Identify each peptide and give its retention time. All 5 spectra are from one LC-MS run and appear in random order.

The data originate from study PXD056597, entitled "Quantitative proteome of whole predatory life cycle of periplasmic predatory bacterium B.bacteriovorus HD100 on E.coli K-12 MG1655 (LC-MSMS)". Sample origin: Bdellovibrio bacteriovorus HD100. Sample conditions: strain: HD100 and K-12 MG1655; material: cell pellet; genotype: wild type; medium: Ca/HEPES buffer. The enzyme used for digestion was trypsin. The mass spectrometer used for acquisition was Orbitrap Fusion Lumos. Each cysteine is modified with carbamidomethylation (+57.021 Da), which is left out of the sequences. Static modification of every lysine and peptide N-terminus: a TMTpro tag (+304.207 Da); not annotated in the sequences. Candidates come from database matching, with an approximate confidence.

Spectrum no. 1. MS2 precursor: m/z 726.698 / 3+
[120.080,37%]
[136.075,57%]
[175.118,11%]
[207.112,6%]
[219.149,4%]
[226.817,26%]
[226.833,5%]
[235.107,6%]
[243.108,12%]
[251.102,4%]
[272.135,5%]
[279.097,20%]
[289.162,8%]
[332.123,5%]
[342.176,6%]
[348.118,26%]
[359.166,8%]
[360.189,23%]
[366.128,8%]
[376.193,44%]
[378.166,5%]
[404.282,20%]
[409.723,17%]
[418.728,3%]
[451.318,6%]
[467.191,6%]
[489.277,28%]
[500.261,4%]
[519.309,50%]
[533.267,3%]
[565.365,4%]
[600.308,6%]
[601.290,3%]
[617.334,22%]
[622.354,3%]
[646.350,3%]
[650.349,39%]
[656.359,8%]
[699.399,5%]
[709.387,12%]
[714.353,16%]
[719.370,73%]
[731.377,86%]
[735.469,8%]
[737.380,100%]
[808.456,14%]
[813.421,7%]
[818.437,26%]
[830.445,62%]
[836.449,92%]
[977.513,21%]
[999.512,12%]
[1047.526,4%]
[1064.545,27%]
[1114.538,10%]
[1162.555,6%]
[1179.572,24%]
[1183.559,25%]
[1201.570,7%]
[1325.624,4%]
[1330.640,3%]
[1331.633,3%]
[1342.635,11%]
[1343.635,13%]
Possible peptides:
1. VDMSVYDSFVNQISNR (confidence 99%)
Peak labels:
[120.080,37%] "imm(F)"
[136.075,57%] "imm(Y)"
[175.118,11%] "y1"
[207.112,6%] "int SF-CO"
[219.149,4%] "?"
[226.817,26%] "?"
[226.833,5%] "?"
[235.107,6%] "int SF"
[243.108,12%] "int NQ"
[251.102,4%] "int YD-CO"
[272.135,5%] "y2-NH3"
[279.097,20%] "int YD"
[289.162,8%] "y2"
[332.123,5%] "?"
[342.176,6%] "int VNQ"
[348.118,26%] "int YDS-H2O"
[359.166,8%] "y3-NH3"
[360.189,23%] "?"
[366.128,8%] "int YDS"
[376.193,44%] "y3"
[378.166,5%] "int VYD"
[404.282,20%] "b1"
[409.723,17%] "?"
[418.728,3%] "?"
[451.318,6%] "?"
[467.191,6%] "?"
[489.277,28%] "y4"
[500.261,4%] "?"
[519.309,50%] "b2"
[533.267,3%] "?"
[565.365,4%] "?"
[600.308,6%] "y5-NH3"
[601.290,3%] "?"
[617.334,22%] "y5"
[622.354,3%] "a3"
[646.350,3%] "?"
[650.349,39%] "b3"
[656.359,8%] "?"
[699.399,5%] "?"
[709.387,12%] "a4"
[714.353,16%] "y6-NH3"
[719.370,73%] "b4-H2O"
[731.377,86%] "y6"
[735.469,8%] "?"
[737.380,100%] "b4"
[808.456,14%] "a5"
[813.421,7%] "y7-NH3"
[818.437,26%] "b5-H2O"
[830.445,62%] "y7"
[836.449,92%] "b5"
[977.513,21%] "y8"
[999.512,12%] "b6"
[1047.526,4%] "y9-NH3"
[1064.545,27%] "y9"
[1114.538,10%] "b7"
[1162.555,6%] "y10-NH3"
[1179.572,24%] "y10"
[1183.559,25%] "b8-H2O"
[1201.570,7%] "b8"
[1325.624,4%] "?"
[1330.640,3%] "?"
[1331.633,3%] "?"
[1342.635,11%] "y11"
[1343.635,13%] "y11 M+1"
RT: 85.6 min

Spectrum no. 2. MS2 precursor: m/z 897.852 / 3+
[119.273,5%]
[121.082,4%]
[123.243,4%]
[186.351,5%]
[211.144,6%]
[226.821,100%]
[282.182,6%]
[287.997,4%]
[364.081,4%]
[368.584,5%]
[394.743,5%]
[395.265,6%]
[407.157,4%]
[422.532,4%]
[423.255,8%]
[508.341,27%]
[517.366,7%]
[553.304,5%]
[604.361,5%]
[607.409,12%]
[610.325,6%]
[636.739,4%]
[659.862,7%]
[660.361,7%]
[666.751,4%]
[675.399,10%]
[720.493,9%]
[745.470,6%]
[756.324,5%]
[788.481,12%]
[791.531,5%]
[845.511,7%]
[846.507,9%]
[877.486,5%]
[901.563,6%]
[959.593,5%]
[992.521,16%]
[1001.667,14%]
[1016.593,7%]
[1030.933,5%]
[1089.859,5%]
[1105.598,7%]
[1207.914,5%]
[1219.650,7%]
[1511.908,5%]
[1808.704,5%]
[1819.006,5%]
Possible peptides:
1. VLSGTDDLNVASDVPLALVGK (confidence 99%)
Peak labels:
[119.273,5%] "?"
[121.082,4%] "?"
[123.243,4%] "?"
[186.351,5%] "?"
[211.144,6%] "?"
[226.821,100%] "?"
[282.182,6%] "int PLA"
[287.997,4%] "?"
[364.081,4%] "?"
[368.584,5%] "?"
[394.743,5%] "?"
[395.265,6%] "int PLAL"
[407.157,4%] "?"
[422.532,4%] "?"
[423.255,8%] "?"
[508.341,27%] "y2"
[517.366,7%] "b2"
[553.304,5%] "?"
[604.361,5%] "?"
[607.409,12%] "y3"
[610.325,6%] "?"
[636.739,4%] "?"
[659.862,7%] "?"
[660.361,7%] "?"
[666.751,4%] "?"
[675.399,10%] "?"
[720.493,9%] "y4"
[745.470,6%] "?"
[756.324,5%] "?"
[788.481,12%] "?"
[791.531,5%] "y5"
[845.511,7%] "?"
[846.507,9%] "?"
[877.486,5%] "b6"
[901.563,6%] "?"
[959.593,5%] "?"
[992.521,16%] "b7"
[1001.667,14%] "y7"
[1016.593,7%] "?"
[1030.933,5%] "?"
[1089.859,5%] "?"
[1105.598,7%] "b8"
[1207.914,5%] "?"
[1219.650,7%] "b9"
[1511.908,5%] "?"
[1808.704,5%] "?"
[1819.006,5%] "?"
RT: 89.5 min

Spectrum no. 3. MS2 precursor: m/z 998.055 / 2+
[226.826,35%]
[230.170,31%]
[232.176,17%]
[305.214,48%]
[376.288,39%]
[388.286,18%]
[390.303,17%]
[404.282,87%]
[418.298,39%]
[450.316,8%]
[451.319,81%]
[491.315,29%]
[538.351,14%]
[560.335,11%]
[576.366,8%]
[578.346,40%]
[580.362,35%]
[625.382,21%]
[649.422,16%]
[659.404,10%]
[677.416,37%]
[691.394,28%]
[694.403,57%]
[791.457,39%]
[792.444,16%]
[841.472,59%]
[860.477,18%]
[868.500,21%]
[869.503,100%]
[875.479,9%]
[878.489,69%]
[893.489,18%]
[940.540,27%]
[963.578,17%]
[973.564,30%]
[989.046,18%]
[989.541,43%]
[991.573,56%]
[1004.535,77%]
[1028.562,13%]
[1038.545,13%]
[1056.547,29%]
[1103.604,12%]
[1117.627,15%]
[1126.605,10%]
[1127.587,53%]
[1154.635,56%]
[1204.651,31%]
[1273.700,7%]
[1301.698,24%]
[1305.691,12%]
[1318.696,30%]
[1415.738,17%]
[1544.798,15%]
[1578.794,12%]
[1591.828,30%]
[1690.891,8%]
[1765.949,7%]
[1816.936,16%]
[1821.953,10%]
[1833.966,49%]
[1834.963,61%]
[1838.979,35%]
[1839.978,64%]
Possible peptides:
1. VSSVNSIYFNEK (confidence 99%)
Peak labels:
[226.826,35%] "?"
[230.170,31%] "?"
[232.176,17%] "?"
[305.214,48%] "tag ion"
[376.288,39%] "a1"
[388.286,18%] "?"
[390.303,17%] "?"
[404.282,87%] "b1"
[418.298,39%] "?"
[450.316,8%] "?"
[451.319,81%] "y1"
[491.315,29%] "b2"
[538.351,14%] "?"
[560.335,11%] "b3-H2O"
[576.366,8%] "?"
[578.346,40%] "b3"
[580.362,35%] "y2"
[625.382,21%] "?"
[649.422,16%] "a4"
[659.404,10%] "b4-H2O"
[677.416,37%] "b4"
[691.394,28%] "?"
[694.403,57%] "y3"
[791.457,39%] "b5"
[792.444,16%] "?"
[841.472,59%] "y4"
[860.477,18%] "b6-H2O"
[868.500,21%] "?"
[869.503,100%] "?"
[875.479,9%] "?"
[878.489,69%] "b6"
[893.489,18%] "?"
[940.540,27%] "?"
[963.578,17%] "a7"
[973.564,30%] "b7-H2O"
[989.046,18%] "prec-H2O(2+)"
[989.541,43%] "prec-NH3(2+)"
[991.573,56%] "b7"
[1004.535,77%] "y5"
[1028.562,13%] "?"
[1038.545,13%] "?"
[1056.547,29%] "?"
[1103.604,12%] "?"
[1117.627,15%] "y6"
[1126.605,10%] "?"
[1127.587,53%] "?"
[1154.635,56%] "b8"
[1204.651,31%] "y7"
[1273.700,7%] "?"
[1301.698,24%] "b9"
[1305.691,12%] "?"
[1318.696,30%] "y8"
[1415.738,17%] "b10"
[1544.798,15%] "b11"
[1578.794,12%] "?"
[1591.828,30%] "y11"
[1690.891,8%] "?"
[1765.949,7%] "?"
[1816.936,16%] "?"
[1821.953,10%] "?"
[1833.966,49%] "?"
[1834.963,61%] "?"
[1838.979,35%] "?"
[1839.978,64%] "?"
RT: 68.6 min

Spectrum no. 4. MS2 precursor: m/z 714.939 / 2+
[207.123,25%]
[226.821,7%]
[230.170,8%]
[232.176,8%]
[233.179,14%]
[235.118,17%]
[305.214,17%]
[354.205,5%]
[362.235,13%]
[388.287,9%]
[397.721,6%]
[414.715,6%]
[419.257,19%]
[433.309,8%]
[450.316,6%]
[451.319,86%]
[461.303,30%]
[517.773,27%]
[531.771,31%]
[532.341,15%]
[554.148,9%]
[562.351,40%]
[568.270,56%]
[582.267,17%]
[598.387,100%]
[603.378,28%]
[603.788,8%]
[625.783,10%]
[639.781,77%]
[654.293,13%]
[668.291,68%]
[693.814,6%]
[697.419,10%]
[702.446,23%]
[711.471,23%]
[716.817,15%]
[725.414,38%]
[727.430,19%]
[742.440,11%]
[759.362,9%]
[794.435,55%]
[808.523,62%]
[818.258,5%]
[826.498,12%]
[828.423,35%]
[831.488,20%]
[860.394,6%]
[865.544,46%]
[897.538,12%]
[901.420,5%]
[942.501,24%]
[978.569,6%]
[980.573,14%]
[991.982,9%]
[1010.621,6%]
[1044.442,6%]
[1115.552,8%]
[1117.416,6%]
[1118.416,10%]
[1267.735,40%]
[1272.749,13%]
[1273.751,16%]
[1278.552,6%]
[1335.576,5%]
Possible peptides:
1. NLAVEFK (confidence 99%)
Peak labels:
[207.123,25%] "?"
[226.821,7%] "?"
[230.170,8%] "?"
[232.176,8%] "?"
[233.179,14%] "?"
[235.118,17%] "?"
[305.214,17%] "tag ion"
[354.205,5%] "?"
[362.235,13%] "?"
[388.287,9%] "?"
[397.721,6%] "?"
[414.715,6%] "?"
[419.257,19%] "b1"
[433.309,8%] "y1-H2O"
[450.316,6%] "?"
[451.319,86%] "y1"
[461.303,30%] "?"
[517.773,27%] "?"
[531.771,31%] "?"
[532.341,15%] "b2"
[554.148,9%] "?"
[562.351,40%] "?"
[568.270,56%] "?"
[582.267,17%] "?"
[598.387,100%] "y2"
[603.378,28%] "b3"
[603.788,8%] "?"
[625.783,10%] "?"
[639.781,77%] "?"
[654.293,13%] "?"
[668.291,68%] "?"
[693.814,6%] "?"
[697.419,10%] "?"
[702.446,23%] "b4"
[711.471,23%] "?"
[716.817,15%] "?"
[725.414,38%] "?"
[727.430,19%] "y3"
[742.440,11%] "?"
[759.362,9%] "?"
[794.435,55%] "?"
[808.523,62%] "?"
[818.258,5%] "?"
[826.498,12%] "y4"
[828.423,35%] "?"
[831.488,20%] "b5"
[860.394,6%] "?"
[865.544,46%] "?"
[897.538,12%] "y5"
[901.420,5%] "?"
[942.501,24%] "?"
[978.569,6%] "?"
[980.573,14%] "?"
[991.982,9%] "?"
[1010.621,6%] "y6"
[1044.442,6%] "?"
[1115.552,8%] "?"
[1117.416,6%] "?"
[1118.416,10%] "?"
[1267.735,40%] "?"
[1272.749,13%] "?"
[1273.751,16%] "?"
[1278.552,6%] "?"
[1335.576,5%] "?"
RT: 68.9 min

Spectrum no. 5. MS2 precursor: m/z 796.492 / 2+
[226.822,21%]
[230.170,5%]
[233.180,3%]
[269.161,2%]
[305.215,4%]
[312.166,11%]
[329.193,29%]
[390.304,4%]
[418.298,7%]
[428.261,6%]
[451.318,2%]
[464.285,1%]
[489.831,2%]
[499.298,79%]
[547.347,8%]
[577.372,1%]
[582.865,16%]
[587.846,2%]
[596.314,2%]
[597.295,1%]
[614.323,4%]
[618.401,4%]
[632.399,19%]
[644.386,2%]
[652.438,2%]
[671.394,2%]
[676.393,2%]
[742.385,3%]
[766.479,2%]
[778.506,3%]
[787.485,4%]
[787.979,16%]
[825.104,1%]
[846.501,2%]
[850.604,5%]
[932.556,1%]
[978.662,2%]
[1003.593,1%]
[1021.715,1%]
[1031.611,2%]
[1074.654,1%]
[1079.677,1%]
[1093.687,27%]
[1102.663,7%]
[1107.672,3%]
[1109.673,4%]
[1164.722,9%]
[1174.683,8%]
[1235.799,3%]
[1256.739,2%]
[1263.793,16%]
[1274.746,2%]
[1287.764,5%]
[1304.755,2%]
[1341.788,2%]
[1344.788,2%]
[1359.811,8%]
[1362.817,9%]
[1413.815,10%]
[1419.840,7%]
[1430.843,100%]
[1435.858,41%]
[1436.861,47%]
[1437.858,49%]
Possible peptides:
1. IKQDAVPGR (confidence 99%)
Peak labels:
[226.822,21%] "?"
[230.170,5%] "?"
[233.180,3%] "?"
[269.161,2%] "?"
[305.215,4%] "tag ion"
[312.166,11%] "y3-NH3"
[329.193,29%] "y3"
[390.304,4%] "a1"
[418.298,7%] "b1"
[428.261,6%] "y4"
[451.318,2%] "?"
[464.285,1%] "?"
[489.831,2%] "?"
[499.298,79%] "y5"
[547.347,8%] "b4(2+)"
[577.372,1%] "?"
[582.865,16%] "b5(2+)"
[587.846,2%] "y8(2+)"
[596.314,2%] "y6-H2O"
[597.295,1%] "y6-NH3"
[614.323,4%] "y6"
[618.401,4%] "?"
[632.399,19%] "b6(2+)"
[644.386,2%] "?"
[652.438,2%] "?"
[671.394,2%] "?"
[676.393,2%] "int KQD"
[742.385,3%] "y7"
[766.479,2%] "?"
[778.506,3%] "?"
[787.485,4%] "prec-H2O(2+)"
[787.979,16%] "prec-NH3(2+)"
[825.104,1%] "?"
[846.501,2%] "?"
[850.604,5%] "b2"
[932.556,1%] "?"
[978.662,2%] "b3"
[1003.593,1%] "?"
[1021.715,1%] "?"
[1031.611,2%] "?"
[1074.654,1%] "?"
[1079.677,1%] "?"
[1093.687,27%] "b4"
[1102.663,7%] "?"
[1107.672,3%] "?"
[1109.673,4%] "?"
[1164.722,9%] "b5"
[1174.683,8%] "y8"
[1235.799,3%] "a6"
[1256.739,2%] "?"
[1263.793,16%] "b6"
[1274.746,2%] "?"
[1287.764,5%] "?"
[1304.755,2%] "?"
[1341.788,2%] "?"
[1344.788,2%] "?"
[1359.811,8%] "?"
[1362.817,9%] "?"
[1413.815,10%] "?"
[1419.840,7%] "?"
[1430.843,100%] "?"
[1435.858,41%] "?"
[1436.861,47%] "?"
[1437.858,49%] "?"
RT: 43.6 min